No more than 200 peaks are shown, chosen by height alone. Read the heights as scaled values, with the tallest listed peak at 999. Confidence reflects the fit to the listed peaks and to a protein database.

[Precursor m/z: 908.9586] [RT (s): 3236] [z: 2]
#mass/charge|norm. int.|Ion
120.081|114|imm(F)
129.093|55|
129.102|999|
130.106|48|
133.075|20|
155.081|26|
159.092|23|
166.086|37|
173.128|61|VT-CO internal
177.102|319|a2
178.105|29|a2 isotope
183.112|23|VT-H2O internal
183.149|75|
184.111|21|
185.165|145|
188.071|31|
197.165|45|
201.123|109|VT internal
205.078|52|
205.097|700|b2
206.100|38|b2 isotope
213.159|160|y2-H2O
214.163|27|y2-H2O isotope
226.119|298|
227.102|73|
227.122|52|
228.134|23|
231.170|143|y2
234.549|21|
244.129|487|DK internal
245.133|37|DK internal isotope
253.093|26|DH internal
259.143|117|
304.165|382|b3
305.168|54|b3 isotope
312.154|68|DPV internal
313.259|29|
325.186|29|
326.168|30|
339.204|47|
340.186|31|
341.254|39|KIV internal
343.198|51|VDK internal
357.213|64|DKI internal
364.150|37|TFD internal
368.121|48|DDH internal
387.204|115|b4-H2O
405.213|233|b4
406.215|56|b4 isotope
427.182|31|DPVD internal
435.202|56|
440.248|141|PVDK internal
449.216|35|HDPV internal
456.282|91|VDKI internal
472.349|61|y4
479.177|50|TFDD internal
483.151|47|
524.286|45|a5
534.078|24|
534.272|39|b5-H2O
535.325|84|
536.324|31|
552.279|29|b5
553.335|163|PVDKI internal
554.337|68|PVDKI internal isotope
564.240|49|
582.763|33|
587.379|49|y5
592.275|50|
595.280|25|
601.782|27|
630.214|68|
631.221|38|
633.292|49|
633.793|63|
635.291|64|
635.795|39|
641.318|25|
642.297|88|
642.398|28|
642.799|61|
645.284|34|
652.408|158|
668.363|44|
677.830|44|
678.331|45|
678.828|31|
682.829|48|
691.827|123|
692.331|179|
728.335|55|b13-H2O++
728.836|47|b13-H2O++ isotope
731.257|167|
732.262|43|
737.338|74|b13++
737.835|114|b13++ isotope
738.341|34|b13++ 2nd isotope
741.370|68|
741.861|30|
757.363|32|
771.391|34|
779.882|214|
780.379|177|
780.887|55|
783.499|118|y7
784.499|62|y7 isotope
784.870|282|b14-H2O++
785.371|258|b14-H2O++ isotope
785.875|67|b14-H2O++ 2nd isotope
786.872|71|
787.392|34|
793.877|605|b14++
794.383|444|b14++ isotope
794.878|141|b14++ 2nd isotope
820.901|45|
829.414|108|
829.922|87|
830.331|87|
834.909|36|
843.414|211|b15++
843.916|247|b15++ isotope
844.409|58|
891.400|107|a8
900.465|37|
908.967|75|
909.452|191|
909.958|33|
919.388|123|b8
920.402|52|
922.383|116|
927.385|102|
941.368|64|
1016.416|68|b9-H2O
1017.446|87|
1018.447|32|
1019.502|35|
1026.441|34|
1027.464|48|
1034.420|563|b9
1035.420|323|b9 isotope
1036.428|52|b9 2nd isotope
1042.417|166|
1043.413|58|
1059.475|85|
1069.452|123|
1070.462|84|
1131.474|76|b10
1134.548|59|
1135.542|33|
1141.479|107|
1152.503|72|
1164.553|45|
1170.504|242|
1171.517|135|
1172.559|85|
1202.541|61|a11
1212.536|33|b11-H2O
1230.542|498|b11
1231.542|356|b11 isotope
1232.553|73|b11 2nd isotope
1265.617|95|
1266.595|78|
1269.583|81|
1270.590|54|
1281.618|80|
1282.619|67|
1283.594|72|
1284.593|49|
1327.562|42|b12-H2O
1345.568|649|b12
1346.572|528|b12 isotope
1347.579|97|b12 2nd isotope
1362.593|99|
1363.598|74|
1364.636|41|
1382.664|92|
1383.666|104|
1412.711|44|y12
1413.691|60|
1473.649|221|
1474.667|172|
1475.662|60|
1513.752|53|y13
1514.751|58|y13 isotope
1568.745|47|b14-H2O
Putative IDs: {"GFVTFDDHDPVDKIVL": "99%"}
Mods: none
Calculated mass: 1815.9043 Da
Matched intensity: 55%
Taxon: Homo sapiens

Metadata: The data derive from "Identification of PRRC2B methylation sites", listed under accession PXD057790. The sample material stems from Homo sapiens. The study asks whether arginines in the RG-rich regions of the human RNA-binding protein PRRC2B are methylated. HA-tagged PRRC2B was immunoprecipitated from transfected HEK 293T cells, digested with chymotrypsin and analysed by LC-MS/MS to map methylated arginines. The peptides come from proteins digested with chymotrypsin. These are HCD spectra acquired on Q Exactive.